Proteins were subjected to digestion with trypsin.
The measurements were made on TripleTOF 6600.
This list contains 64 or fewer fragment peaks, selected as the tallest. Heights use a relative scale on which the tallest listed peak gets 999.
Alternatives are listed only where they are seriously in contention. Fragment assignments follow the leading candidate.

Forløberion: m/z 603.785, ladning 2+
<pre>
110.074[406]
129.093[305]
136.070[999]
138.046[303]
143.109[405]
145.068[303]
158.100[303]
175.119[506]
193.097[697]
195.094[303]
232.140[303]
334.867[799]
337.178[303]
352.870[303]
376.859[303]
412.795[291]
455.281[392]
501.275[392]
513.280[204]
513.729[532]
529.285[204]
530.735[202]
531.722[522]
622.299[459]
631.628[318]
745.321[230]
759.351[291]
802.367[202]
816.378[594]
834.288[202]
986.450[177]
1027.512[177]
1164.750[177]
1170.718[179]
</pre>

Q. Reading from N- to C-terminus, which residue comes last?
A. It is arginine (R).

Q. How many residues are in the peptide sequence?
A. Its length is 11 residues.

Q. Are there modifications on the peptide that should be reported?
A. None.

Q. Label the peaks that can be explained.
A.
* 175.12 = y_1 +R
* 232.14 = y_2 +G
* 622.30 = y_5 +NFE
* 759.35 = y_6 +H
* 816.38 = y_7 +G
* 193.10 = a_2
* 110.07 = imm H

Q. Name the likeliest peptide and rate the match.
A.
- GYGLGHNFEGR | 0.99

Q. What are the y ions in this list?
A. y1, y2, y5, y6 and y7.

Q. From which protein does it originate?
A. Pyruvate dehydrogenase E1 component (aceE, Q8NNF6), residues 417 to 427.

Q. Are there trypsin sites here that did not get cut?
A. No missed sites.

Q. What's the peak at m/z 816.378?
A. For m/z 816.378, the assignment is y_7: the last 7 residues (GHNFEGR), charge 1+.